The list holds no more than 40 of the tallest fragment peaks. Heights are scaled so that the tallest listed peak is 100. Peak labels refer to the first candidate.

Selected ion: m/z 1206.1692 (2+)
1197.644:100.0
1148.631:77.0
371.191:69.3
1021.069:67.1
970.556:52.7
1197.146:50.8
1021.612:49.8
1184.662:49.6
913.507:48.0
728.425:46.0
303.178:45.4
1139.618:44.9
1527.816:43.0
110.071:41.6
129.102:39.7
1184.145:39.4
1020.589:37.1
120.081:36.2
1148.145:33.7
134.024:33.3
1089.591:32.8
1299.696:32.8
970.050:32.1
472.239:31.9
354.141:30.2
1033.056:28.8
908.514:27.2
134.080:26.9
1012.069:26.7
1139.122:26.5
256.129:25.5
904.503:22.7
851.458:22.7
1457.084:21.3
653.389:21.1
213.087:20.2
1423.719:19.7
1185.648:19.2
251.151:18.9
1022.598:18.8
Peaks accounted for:
y3-H2O 256.13
y4 371.19
y5 472.24
b16-H2O++ 904.50
b8 908.51
b16++ 913.51
b17++ 970.05
b17++ isotope 970.56
b18-NH3++ 1012.07
b18++ 1020.59
b9 1021.61
b21-H2O++ 1139.12
b21-NH3++ 1139.62
b21++ 1148.15
b10 1184.66
p-NH3++ 1197.15
p-NH3++ isotope 1197.64
b11 1299.70
b13 1527.82
Interpretation: TPRLPETLLYDLDGKLITPSAP selected as M+1
Match probability: 0.90
PTMs: none; Calculated monoisotopic mass: 2409.3155 Da; Matched intensity: 53%; Neutral mass: 2410.324 Da (M+1 peak); Residues whose order the peaks leave open: T1-L8, L12-D13, G14-L16, P19-A21

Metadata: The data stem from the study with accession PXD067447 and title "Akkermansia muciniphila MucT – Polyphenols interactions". Origin (species): Akkermansia muciniphila ATCC BAA-835. The sample: strain: MucT (ATCC BAA-835); material: cells; medium: basal medium; treatment: vehicle control; time: 21 h. Digestion of the proteins employed trypsin. The fragmentation method was HCD, and the measurements were made on Orbitrap Exploris 480.